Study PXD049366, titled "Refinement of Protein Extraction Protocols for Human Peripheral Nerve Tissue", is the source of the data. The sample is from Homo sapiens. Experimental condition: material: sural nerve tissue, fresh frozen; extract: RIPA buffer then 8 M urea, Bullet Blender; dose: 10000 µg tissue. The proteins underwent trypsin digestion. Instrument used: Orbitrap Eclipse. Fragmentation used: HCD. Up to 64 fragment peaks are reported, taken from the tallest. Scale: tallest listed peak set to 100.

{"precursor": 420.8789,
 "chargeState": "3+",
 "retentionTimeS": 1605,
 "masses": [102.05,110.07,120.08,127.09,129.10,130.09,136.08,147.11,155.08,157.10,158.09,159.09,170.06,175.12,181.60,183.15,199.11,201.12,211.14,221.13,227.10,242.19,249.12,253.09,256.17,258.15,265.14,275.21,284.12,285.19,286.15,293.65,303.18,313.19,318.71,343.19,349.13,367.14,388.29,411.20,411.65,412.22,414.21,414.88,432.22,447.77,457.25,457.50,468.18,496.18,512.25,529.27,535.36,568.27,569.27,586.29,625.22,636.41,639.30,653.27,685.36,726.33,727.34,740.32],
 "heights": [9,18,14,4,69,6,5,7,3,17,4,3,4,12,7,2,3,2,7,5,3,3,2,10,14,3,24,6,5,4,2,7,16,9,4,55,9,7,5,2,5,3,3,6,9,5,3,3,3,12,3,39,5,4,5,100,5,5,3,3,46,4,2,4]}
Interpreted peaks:
- y1, 147.11
- y2, 275.21
- y3, 388.29
- y4, 535.36
- y5, 636.41
- y5++, 318.71
- b2, 253.09
- b3, 367.14
- b4, 496.18
- b5, 625.22
- y1-H2O, 129.10
- y1-NH3, 130.09
- b3-H2O, 349.13
- a4, 468.18
- prec-H2O+++, 414.88
- immonium E, 102.05
- immonium H, 110.07
- immonium F, 120.08
Possible peptides:
1) HDNEETFLKK (prob. 0.99)
Calculated mass: 1259.6146 Da
Explained intensity: 30%
Bonds covered: 8 of 9
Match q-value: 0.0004
Species: Homo sapiens
Observed mass: 1259.615 Da
Peptide ends: one end was not made by the enzyme
Stretches of unproven order: H1-D2